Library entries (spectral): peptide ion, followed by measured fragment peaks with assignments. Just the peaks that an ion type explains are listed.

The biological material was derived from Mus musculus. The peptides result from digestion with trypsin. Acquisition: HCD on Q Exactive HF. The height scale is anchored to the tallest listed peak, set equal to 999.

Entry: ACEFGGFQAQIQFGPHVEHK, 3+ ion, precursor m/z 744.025
101.071 356 imm(Q)
102.055 540 imm(E)
110.072 409 imm(H)
120.081 999 imm(F)
129.102 581 y1-H2O
130.086 333 y1-NH3
147.058 412 a2
147.113 554 y1
175.054 755 b2
284.171 223 y2
304.097 658 b3
695.867 290 y12 2+
746.387 240 y6
750.893 218 y13-H2O 2+
751.387 424 y13-NH3 2+
803.422 429 y7
861.933 230 y15 2+
890.454 536 y16 2+
950.486 465 y8
963.977 242 y17 2+
1061.519 350 y9-NH3
1191.617 322 y10
Estimated confidence: 99%

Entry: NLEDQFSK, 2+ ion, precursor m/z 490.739
101.071 107 imm(Q)
102.055 117 imm(E)
120.081 177 imm(F)
129.102 362 y1-H2O
130.087 227 y1-NH3
147.113 325 y1
200.139 999 a2
211.108 69 b2-NH3
228.134 153 b2
234.145 190 y2
244.092 111 int(DQ)
355.123 112 int(EDQ-H2O)
373.133 121 int(EDQ)
381.214 187 y3
509.272 134 y4
624.299 295 y5
735.329 182 y6-H2O
753.340 601 y6
Estimated confidence: 99%

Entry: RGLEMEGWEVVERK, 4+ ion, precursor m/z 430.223
102.055 506 imm(E)
104.053 504 imm(M)
129.102 263 y1-H2O
130.086 169 y1-NH3
147.113 354 y1
159.092 435 imm(W)
214.131 143 b2
216.113 167 int(GW-CO)
244.109 257 int(GW)
299.218 269 a3
303.214 133 y2
327.213 497 b3
355.141 112 int(EGW-H2O)
371.219 147 y6-H2O 2+
373.151 111 int(EGW)
428.262 256 a4
432.257 195 y3
456.256 999 b4
501.770 224 y8 2+
531.324 392 y4
557.287 177 y9-H2O 2+
559.298 97 a5
566.293 155 y9 2+
587.296 247 b5
630.394 376 y5
759.436 421 y6
Estimated confidence: 99%